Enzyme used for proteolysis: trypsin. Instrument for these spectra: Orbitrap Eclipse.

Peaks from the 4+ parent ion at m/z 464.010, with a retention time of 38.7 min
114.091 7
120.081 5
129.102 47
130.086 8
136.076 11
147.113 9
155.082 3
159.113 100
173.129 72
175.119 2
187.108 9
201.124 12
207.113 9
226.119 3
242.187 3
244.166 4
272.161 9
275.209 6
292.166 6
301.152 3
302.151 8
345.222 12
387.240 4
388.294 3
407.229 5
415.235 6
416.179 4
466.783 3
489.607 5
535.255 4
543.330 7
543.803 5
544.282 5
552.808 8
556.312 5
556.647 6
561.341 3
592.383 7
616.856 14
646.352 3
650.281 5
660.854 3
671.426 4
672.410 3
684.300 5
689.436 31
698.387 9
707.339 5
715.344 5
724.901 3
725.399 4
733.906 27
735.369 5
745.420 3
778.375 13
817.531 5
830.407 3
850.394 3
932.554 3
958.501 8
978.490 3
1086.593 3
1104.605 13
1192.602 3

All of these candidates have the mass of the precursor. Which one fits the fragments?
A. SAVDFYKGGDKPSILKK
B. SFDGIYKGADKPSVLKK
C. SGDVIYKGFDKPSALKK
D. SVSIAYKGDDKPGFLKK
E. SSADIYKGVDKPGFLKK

D

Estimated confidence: confident
Interpreted peaks:
120.081  imm. F
129.102  y1-H2O
130.086  y1-NH3
136.076  imm. Y
147.113  y1
155.082  int PG
159.113  a2
173.129  int SI-CO
187.108  b2
201.124  int SI
242.187  int LK
272.161  int SIA
275.209  y2
292.166  int YK
301.152  int KGD
302.151  int PGF
345.222  y6^2
388.294  y3
415.235  int PGFL
416.179  int KGDD
466.783  y8^2
489.607  y13^3
543.330  int PGFLK
543.803  y10-H2O^2
552.808  y10^2
556.312  y15^3
556.647  y15^3+i
592.383  y5
616.856  y11^2
672.410  y6-NH3
689.436  y6
698.387  y12^2
724.901  y13-H2O^2
725.399  y13-NH3^2
733.906  y13^2
817.531  y7
932.554  y8
1086.593  y10-H2O
1104.605  y10